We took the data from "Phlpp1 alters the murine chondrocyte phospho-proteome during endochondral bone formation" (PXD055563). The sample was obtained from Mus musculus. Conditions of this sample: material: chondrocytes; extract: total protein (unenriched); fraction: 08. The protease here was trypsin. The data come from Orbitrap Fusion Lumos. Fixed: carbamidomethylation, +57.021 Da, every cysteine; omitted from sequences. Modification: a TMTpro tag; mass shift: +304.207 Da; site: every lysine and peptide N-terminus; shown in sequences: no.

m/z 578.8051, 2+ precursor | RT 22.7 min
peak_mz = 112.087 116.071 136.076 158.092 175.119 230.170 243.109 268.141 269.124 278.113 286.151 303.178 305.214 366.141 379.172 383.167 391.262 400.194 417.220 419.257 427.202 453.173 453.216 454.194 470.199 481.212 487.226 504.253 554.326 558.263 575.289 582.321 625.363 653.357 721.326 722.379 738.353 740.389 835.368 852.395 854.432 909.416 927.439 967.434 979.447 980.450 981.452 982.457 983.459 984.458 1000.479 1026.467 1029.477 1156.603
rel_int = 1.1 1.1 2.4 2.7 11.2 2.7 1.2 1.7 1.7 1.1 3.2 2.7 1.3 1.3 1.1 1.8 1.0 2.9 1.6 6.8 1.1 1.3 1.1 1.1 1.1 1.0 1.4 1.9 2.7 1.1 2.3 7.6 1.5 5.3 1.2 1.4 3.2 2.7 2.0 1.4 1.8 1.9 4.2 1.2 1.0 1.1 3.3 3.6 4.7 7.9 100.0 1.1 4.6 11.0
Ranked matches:
1) NYASNQR - 0.99
Elemental formula: C42[13C]7H78N14[15N]2O16 | Monoisotopic mass: 1155.5957 Da | Precursor error: -0.1 ppm | Matched intensity: 34% | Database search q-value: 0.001 | Observed mass: 1155.596 Da | Cleavage: one end was not made by the enzyme | Residues the ladder does not order: none
Peak annotations: 112.087 (imm R-NH3); 136.076 (imm Y); 158.092 (y1-NH3); 175.119 (y1); 286.151 (y2-NH3); 303.178 (y2); 305.214 (intact tag); 391.262 (a1); 400.194 (y3-NH3); 417.220 (y3); 419.257 (b1); 487.226 (y4-NH3); 504.253 (y4); 554.326 (a2); 558.263 (y5-NH3); 575.289 (y5); 582.321 (b2); 625.363 (a3); 653.357 (b3); 721.326 (y6-NH3); 722.379 (b4-H2O); 738.353 (y6); 740.389 (b4); 854.432 (b5); 1156.603 (precursor)